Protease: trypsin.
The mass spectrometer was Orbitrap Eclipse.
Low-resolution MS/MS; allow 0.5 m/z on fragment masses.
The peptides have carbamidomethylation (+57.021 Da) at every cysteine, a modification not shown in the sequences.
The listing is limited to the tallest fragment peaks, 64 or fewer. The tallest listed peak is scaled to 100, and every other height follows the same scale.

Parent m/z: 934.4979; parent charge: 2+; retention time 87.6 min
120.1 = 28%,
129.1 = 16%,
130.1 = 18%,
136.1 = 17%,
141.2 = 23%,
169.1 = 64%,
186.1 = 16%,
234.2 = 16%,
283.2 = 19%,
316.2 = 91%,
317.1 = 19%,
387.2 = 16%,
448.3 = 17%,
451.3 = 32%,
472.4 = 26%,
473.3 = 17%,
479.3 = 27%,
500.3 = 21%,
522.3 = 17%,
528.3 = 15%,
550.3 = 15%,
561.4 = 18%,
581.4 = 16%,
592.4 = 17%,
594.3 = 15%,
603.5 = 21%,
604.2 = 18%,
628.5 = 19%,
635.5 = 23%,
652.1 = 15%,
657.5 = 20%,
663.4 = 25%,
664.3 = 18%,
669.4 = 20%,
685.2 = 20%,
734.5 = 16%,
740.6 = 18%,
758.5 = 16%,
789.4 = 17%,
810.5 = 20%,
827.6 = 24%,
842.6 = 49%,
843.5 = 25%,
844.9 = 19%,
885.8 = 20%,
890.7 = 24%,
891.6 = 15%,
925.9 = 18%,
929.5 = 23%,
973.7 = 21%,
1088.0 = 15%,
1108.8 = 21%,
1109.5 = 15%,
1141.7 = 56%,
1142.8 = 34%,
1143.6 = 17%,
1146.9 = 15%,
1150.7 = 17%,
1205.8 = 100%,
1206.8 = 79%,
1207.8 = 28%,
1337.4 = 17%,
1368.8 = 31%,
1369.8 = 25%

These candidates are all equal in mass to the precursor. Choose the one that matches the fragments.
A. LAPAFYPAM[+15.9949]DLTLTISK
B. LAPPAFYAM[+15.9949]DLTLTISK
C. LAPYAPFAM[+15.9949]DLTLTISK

A. The number of matched b and y ions is 13 for A, 7 for B and 8 for C.

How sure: confident, 99%
Marked peaks:
234.2 → y2
448.3 → y4
561.4 → y5
890.7 → y8
1108.8 → y10
1205.8 → y11
603.5 → y11^2+
1368.8 → y12
685.2 → y12^2+
842.6 → y15^2+
500.3 → b5
663.4 → b6
472.4 → a5
635.5 → a6
758.5 → y13^2+ or y7-17
925.9 → precursor-18^2+
120.1 → imm(F)
136.1 → imm(Y)
891.6 → y8 isotope
1369.8 → y12 isotope